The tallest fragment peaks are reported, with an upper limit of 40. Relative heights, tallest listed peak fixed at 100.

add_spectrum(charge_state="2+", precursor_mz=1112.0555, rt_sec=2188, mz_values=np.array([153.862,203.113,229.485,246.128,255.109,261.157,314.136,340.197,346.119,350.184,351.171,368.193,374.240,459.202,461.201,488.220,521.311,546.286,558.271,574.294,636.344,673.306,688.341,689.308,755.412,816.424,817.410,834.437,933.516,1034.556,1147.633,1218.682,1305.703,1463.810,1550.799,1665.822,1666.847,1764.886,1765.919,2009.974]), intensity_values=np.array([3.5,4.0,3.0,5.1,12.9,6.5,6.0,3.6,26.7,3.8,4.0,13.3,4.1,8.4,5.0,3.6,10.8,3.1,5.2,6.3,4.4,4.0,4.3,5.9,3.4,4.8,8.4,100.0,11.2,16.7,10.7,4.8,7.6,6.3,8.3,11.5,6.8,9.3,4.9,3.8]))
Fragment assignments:
261.16  y2+
374.24  y3+
521.31  y4+
636.34  y5+
834.44  y7+
933.52  y8+
1034.56  y9+
1147.63  y10+
1218.68  y11+
1305.70  y12+
1550.80  y15+
1665.82  y16+
1764.89  y17+
346.12  b3+
459.20  b4+
558.27  b5+
673.31  b6+
816.42  y7-H2O+
817.41  y7-NH3+
314.14  internal PTD
461.20  internal PTDF
488.22  internal C[Carbamidomethyl]IVD
Top candidate: ANC[Carbamidomethyl]IVDSGTSAITVPTDFLNK (99%)
Modifications: carbamidomethylation on C3
Theoretical neutral mass: 2222.0889 Da
Precursor error: +3.4 ppm
Intensity explained: 74%
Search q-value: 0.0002
Order not fixed by the main ion series: A1-C3, S7-T9, P15-T16, N20-K21

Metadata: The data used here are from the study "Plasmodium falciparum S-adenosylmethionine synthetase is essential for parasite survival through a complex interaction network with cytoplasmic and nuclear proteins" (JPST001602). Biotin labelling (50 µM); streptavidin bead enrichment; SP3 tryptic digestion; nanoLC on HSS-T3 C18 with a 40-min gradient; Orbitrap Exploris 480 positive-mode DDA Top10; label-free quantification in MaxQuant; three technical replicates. Experimental condition: organism: Plasmodium falciparum; strain: NF54; extract: streptavidin pull-down of biotinylated proteins; method: nanoLC-MS/MS Orbitrap Exploris 480 DDA positive mode. Proteins were digested with trypsin. Precursor fragmentation: HCD.